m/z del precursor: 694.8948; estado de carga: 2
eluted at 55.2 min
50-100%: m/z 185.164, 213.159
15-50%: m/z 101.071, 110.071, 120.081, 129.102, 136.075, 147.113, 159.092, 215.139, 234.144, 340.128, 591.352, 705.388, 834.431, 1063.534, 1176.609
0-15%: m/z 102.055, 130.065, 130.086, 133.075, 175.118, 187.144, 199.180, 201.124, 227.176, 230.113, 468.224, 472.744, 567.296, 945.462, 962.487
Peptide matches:
1. VLLTQENPFLSK | 99%
Error: +2.8 ppm; Intensity explained: 80%; Backbone bonds with an ion: 8 of 11
What each peak is: 101.071 Imm-Q | 102.055 Imm-E | 120.081 Imm-F | 129.102 y1-H2O | 130.086 y1-NH3 | 147.113 y1 | 185.164 a2 | 187.144 int(LT-CO) | 199.180 int(LL-CO) | 201.124 int(LS) | 213.159 b2 | 215.139 int(LT) | 227.176 int(LL) | 230.113 int(TQ) | 234.144 y2 | 472.744 y8-H2O²⁺ | 591.352 y5 | 705.388 y6 | 834.431 y7 | 945.462 y8-NH3 | 962.487 y8 | 1063.534 y9 | 1176.609 y10

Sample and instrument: Derived from Xenopus laevis. Digestion was done with trypsin. The mass spectrometer was Q Exactive Plus.